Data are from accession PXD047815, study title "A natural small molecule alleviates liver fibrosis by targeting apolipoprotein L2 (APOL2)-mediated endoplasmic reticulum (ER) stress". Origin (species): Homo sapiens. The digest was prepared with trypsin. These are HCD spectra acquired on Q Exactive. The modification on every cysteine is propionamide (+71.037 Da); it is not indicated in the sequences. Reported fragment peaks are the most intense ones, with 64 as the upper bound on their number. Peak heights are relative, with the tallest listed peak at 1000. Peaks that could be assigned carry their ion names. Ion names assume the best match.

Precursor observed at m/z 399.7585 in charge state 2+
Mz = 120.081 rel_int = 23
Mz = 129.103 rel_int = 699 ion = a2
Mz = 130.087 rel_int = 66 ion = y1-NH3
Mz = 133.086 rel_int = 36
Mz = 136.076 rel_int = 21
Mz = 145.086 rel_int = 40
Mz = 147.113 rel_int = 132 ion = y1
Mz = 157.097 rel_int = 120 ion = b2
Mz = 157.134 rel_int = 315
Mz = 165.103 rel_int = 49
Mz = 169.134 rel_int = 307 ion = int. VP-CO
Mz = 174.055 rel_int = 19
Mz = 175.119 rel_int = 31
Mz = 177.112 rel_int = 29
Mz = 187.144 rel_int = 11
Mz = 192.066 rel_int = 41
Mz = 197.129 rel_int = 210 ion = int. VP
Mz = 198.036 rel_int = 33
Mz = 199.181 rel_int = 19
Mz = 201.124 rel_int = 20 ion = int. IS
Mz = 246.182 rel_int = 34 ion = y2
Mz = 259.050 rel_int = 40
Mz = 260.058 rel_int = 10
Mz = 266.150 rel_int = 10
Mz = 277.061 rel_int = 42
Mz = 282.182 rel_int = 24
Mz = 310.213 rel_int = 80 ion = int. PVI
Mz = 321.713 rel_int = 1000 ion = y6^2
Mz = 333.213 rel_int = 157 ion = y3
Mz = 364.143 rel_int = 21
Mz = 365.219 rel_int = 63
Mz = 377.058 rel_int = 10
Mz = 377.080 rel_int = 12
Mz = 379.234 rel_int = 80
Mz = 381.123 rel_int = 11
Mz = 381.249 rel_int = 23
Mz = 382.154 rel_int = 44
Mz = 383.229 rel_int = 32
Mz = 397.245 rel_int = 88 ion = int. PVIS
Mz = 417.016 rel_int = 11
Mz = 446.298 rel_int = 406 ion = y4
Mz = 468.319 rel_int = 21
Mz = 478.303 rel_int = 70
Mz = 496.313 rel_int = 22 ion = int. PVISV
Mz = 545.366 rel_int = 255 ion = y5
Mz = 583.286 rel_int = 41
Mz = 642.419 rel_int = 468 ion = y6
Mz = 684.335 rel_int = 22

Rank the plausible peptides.
GVPVISVK (0.99)

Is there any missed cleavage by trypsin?
Missed sites: 0.